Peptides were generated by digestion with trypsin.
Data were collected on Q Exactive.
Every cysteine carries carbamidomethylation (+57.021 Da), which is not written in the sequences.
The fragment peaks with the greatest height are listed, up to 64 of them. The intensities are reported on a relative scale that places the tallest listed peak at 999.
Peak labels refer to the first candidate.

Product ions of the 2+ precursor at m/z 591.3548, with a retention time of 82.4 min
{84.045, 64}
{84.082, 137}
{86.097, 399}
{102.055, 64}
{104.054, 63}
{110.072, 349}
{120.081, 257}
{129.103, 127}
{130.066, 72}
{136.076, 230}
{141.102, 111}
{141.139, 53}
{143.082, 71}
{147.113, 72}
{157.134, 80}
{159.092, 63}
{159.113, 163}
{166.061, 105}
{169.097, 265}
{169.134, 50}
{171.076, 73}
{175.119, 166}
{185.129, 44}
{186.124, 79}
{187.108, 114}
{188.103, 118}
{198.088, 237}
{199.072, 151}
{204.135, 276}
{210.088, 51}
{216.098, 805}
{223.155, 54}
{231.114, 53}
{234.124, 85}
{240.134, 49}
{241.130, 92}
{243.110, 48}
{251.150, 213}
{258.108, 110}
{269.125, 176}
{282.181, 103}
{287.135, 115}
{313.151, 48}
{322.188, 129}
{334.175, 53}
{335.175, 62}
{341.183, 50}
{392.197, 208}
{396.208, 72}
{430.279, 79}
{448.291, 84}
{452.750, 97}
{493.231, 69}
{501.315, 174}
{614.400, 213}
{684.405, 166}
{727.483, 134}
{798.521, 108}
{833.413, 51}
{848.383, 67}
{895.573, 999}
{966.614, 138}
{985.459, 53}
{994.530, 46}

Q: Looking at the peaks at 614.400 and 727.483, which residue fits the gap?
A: The gap equals 113.083 and corresponds to leucine or isoleucine (L/I), which has a residue mass of 113.084.

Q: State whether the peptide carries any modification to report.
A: No reportable modification.

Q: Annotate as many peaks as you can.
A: [(175.119, "y1 +R"), (430.279, "y4 +AAL"), (501.315, "y5 +A"), (614.400, "y6 +L"), (727.483, "y7 +I"), (798.521, "y8 +A"), (895.573, "y9 +P"), (448.291, "y9++"), (966.614, "y10 +A"), (216.098, "b2 +NT"), (287.135, "b3 +A"), (198.088, "b2-H2O"), (199.072, "b2-NH3"), (269.125, "b3-H2O"), (188.103, "a2"), (141.102, "int AP-CO"), (143.082, "int AA"), (157.134, "int AI-CO"), (169.097, "int AP"), (185.129, "int AI"), (240.134, "int APA"), (282.181, "int PAI"), (341.183, "int TAPA"), (86.097, "L/I immonium")]

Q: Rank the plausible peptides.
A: NTAPAILAAALR
Confidence: 99%

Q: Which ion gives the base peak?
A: The peak at m/z 895.573 belongs to y9, i.e. the last 9 residues (PAILAAALR), charge 1+.

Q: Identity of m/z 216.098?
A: You are looking at b2 at m/z 216.098, which corresponds to the first 2 residues (NT), charge 1+.